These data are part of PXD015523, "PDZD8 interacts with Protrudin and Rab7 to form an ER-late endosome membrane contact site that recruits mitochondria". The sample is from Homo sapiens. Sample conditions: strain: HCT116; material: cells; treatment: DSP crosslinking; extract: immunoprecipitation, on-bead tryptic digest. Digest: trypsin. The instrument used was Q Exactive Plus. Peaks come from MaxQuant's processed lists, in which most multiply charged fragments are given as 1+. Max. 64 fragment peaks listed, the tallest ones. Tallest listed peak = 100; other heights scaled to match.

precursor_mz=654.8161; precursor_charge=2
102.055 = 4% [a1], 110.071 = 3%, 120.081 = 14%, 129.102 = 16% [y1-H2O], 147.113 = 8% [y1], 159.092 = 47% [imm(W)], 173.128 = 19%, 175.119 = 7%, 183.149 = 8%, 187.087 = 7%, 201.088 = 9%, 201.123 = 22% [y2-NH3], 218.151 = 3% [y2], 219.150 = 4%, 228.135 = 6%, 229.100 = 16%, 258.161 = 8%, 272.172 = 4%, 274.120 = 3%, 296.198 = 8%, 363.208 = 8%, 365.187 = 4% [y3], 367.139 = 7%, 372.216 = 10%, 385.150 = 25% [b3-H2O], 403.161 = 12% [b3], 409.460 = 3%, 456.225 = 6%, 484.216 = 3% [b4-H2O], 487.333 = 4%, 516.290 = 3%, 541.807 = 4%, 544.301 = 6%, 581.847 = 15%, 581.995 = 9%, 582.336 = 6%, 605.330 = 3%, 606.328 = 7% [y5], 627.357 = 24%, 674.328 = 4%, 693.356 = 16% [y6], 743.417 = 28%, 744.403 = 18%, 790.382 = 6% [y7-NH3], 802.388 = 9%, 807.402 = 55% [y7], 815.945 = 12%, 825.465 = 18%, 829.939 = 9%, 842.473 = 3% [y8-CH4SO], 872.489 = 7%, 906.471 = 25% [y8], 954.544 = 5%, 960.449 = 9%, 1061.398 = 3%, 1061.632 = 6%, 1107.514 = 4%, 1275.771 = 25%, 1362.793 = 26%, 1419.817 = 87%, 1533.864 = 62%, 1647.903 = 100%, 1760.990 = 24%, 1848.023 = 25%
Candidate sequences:
* ESWVNSLQM(ox)AK, probability 99%
Modifications: oxidation on M9 | Calculated mass: 1307.6180 Da | Mass error: -0.3 ppm | Share of listed intensity explained: 27% | Bond coverage: 7 of 10 | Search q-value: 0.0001 | From protein: Rho guanine nucleotide exchange factor 10 (ARHGEF10, O15013) | Residues: 841-851 | Precursor neutral mass: 1307.618 Da